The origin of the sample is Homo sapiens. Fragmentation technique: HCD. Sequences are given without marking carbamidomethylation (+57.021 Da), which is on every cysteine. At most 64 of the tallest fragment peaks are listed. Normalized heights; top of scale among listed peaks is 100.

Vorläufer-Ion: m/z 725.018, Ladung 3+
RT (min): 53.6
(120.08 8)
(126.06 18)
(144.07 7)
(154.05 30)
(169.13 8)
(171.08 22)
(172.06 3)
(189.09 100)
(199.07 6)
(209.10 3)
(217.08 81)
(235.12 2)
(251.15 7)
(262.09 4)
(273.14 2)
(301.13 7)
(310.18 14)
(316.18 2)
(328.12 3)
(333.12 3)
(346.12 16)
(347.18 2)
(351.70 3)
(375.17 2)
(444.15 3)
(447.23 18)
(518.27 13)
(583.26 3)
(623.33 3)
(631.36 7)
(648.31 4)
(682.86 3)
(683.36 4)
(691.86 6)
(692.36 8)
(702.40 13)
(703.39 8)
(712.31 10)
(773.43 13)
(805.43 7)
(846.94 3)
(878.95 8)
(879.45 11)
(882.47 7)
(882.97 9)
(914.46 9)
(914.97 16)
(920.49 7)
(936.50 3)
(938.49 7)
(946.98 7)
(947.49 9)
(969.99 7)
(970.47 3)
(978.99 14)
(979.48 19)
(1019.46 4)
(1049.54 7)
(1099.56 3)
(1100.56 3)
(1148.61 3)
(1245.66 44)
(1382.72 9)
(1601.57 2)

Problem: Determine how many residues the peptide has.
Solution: Peptide length = 19 residues.

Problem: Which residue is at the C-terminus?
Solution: K, that is, lysine.

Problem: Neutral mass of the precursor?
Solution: 2172.032 Da. Working: subtract the proton mass 1.00728 from the m/z, then multiply by 3.

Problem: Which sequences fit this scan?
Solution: SEEAM(+15.99)NLHPVEFAALAHYK (high, 99%)

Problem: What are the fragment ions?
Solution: 310.18 y2 | 447.23 y3 | 518.27 y4 | 631.36 y5 | 316.18 y5^2 | 702.40 y6 | 351.70 y6^2 | 773.43 y7 | 920.49 y8 | 1049.54 y9 | 1148.61 y10 | 1245.66 y11 | 623.33 y11^2 | 1382.72 y12 | 691.86 y12^2 | 805.43 y14^2 | 878.95 y15^2 | 914.46 y16^2 | 978.99 y17^2 | 217.08 b2 | 346.12 b3 | 682.86 y12-H2O^2 | 683.36 y12-NH3^2 | 882.47 y16-CH4SO^2 | 946.98 y17-CH4SO^2 | 969.99 y17-H2O^2 | 970.47 y17-NH3^2 | 199.07 b2-H2O | 328.12 b3-H2O | 189.09 a2 | 209.10 internal AH | 235.12 internal HP | 251.15 internal LH | 262.09 internal M(+15.99)N | 273.14 internal HY-CO | 301.13 internal HY | 333.12 internal AM(+15.99)N | 375.17 internal M(+15.99)NL | 120.08 imm F | 692.36 y12^2 isotope | 879.45 y15^2 isotope | 882.97 y16-CH4SO^2 isotope | 914.97 y16^2 isotope | 979.48 y17^2 isotope